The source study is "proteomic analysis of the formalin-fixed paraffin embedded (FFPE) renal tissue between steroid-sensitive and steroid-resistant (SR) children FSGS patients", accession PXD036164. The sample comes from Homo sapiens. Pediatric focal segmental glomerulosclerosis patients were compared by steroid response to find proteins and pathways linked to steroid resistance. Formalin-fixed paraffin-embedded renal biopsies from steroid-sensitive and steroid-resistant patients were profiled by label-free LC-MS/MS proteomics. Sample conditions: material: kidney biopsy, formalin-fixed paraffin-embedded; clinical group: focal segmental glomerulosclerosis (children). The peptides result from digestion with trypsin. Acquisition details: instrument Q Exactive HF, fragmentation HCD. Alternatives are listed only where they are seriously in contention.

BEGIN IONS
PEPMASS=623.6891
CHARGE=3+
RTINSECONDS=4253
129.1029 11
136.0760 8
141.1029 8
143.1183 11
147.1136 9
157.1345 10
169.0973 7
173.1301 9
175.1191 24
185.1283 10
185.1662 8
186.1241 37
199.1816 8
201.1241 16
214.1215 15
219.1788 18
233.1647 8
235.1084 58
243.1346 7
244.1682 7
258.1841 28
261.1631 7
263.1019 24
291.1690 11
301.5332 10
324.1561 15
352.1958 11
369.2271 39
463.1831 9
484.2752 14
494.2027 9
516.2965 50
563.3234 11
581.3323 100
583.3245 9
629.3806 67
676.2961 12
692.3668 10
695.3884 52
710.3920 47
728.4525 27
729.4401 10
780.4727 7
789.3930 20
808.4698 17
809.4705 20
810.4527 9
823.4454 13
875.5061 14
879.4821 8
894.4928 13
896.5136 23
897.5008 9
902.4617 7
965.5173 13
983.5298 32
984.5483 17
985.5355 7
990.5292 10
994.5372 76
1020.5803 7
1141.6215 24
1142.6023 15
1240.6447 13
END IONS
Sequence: [Formyl]-SVRPGVAIADFVIFPPR
Assignment confidence: speculative
Other possibilities: none
Peak annotations:
- 175.1191: y1
- 352.1958: y3-NH3
- 369.2271: y3
- 516.2965: y4
- 629.3806: y5
- 695.3884: b7
- 728.4525: y6
- 780.4727: a8
- 808.4698: b8
- 875.5061: y7
- 990.5292: y8
- 994.5372: b10
- 1141.6215: b11